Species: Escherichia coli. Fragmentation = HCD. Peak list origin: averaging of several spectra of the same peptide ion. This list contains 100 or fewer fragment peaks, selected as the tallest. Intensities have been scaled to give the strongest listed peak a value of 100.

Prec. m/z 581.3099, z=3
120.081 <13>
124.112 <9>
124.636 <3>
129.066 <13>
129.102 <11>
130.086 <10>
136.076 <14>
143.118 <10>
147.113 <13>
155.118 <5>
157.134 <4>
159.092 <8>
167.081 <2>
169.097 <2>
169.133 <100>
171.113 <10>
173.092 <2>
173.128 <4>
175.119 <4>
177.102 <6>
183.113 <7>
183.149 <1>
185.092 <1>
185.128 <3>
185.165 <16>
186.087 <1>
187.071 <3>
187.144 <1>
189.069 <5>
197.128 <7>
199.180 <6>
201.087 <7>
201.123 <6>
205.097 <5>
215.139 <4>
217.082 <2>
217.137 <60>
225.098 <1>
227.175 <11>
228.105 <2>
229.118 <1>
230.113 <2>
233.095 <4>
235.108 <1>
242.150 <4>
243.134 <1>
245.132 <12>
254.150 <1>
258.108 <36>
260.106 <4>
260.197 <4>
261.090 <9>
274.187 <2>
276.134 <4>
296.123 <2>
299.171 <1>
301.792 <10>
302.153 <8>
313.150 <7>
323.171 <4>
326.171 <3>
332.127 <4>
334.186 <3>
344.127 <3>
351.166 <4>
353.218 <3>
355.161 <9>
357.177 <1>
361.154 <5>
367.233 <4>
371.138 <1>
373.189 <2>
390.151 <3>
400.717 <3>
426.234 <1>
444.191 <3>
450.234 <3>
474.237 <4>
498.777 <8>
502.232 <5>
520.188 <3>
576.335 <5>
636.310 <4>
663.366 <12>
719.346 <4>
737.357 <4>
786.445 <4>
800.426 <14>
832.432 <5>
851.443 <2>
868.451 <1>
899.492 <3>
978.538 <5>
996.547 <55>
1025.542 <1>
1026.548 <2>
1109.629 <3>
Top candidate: LMGAEV(+31.99)IPVHSGSATLK, 99%
Mods: dioxidation on V6; Molecular formula: C75H128N20O25S; Monoisotopic mass: 1740.9080 Da; Protein's organism: Escherichia coli; Stretches of unproven order: L1-M2, G12-T15
Peaks accounted for:
217.137	a2
996.547	y10
258.108	int. GAE
800.426	y8
147.113	y1
245.132	b2
663.366	y7
129.102	y1-H2O
130.086	y1-NH3
302.153	b3
498.777	y10²⁺
978.538	y10-H2O
576.335	y6
502.232	b5
474.237	a5
260.106	int. MGA
260.197	y2
400.717	y8²⁺
334.186	int. PVH
899.492	y9
1109.629	y11
373.189	b4